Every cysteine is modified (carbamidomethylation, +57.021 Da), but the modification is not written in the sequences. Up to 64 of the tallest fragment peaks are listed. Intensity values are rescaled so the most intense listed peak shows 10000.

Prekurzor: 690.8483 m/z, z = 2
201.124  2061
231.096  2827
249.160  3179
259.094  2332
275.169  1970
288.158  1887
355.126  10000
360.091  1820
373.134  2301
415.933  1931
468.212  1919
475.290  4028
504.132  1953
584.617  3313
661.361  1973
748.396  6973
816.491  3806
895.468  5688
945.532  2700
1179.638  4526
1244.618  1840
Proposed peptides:
#1 EENLFSWK[Lactyl]GAK (0.75)
#2 another sequence or form (0.25)
Measured neutral mass: 1379.682 Da
Labelled peaks: 275.169 y(3); 475.290 y(4); 661.361 y(5); 748.396 y(6); 895.468 y(7); 259.094 b(2); 373.134 b(3); 201.124 y(2)-17; 355.126 b(3)-18; 468.212 b(4)-18; 231.096 a(2)

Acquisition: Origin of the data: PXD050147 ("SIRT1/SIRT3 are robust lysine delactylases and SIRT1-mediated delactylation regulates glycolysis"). Organism(s): Homo sapiens. The sample: strain: HepG2; material: cells; health: hepatoblastoma; genotype: wild type; extract: lysine lactylation peptide enrichment (pan anti-Kla). Proteins were subjected to digestion with trypsin. Run on Q Exactive HF, fragmented with HCD.